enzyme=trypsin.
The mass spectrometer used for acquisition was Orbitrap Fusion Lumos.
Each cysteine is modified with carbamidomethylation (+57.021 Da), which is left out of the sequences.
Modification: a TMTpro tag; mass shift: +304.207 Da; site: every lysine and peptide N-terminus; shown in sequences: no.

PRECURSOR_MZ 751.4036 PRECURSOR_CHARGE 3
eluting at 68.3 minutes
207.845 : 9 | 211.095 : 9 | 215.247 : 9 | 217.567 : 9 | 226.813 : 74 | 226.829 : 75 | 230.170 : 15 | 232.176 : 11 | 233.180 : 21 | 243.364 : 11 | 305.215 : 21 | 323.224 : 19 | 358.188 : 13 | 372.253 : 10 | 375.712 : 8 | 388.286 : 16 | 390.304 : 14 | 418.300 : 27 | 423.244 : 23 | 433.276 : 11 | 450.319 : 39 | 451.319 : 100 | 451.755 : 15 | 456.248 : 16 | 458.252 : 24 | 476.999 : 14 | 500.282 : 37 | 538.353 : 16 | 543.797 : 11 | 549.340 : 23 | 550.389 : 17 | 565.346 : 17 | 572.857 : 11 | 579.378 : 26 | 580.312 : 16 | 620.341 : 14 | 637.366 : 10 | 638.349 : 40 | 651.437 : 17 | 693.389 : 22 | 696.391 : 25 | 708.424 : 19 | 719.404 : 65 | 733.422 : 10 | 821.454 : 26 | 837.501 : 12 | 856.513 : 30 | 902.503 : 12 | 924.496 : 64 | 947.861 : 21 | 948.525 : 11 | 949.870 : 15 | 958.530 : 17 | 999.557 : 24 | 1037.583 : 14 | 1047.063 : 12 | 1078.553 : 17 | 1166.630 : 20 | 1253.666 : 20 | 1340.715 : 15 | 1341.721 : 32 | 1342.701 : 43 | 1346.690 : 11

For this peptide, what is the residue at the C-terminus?
The residue is lysine (K).

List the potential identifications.
LYDLDIESPGHEQK (0.99)

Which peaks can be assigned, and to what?
305.215 tag ion, 390.304 a1, 418.300 b1, 423.244 y4++, 451.319 y1, 451.755 y5++, 500.282 y6++, 543.797 y7++, 579.378 y2, 696.391 b3, 708.424 y3, 902.503 y5, 924.496 b5, 999.557 y6, 1037.583 b6, 1166.630 b7, 1253.666 b8

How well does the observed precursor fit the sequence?
The m/z should be 751.4067 in theory, so the error is -4.1 ppm.

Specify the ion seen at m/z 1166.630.
Ion: b7. m/z: 1166.630. Corresponds to the first 7 residues (LYDLDIE), charge 1+.